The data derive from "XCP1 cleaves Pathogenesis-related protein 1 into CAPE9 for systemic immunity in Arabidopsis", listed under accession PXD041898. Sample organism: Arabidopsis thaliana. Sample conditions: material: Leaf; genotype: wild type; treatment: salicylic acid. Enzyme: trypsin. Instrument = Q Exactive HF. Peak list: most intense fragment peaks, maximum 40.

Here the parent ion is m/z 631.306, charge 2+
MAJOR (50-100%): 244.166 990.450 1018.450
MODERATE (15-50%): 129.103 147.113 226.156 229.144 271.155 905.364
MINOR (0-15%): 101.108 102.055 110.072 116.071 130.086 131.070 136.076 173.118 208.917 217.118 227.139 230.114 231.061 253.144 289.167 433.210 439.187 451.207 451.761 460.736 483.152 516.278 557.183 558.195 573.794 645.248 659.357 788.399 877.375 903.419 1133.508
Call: DDEERPYLPK
Confidence: firm
Intensity explained: 73%
Backbone bonds with an ion: 7 of 9
Neutral mass: 1260.597 Da
Specificity: one end was not made by the enzyme
Residues the ladder does not order: E4-R5, P6-Y7
Assigned peaks:
- y(2), 244.166
- b(8), 1018.450
- a(8), 990.450
- b(7), 905.364
- y(1)-18, 129.103
- y(2)-18, 226.156
- y(1), 147.113
- b(5), 645.248
- y(8)^2, 516.278
- a(7), 877.375
- y(9)^2, 573.794
- b(2), 231.061
- Imm-Y, 136.076
- Imm-K, 101.108
- y(7)^2, 451.761
- y(1)-17, 130.086
- y(2)-17, 227.139
- Imm-E, 102.055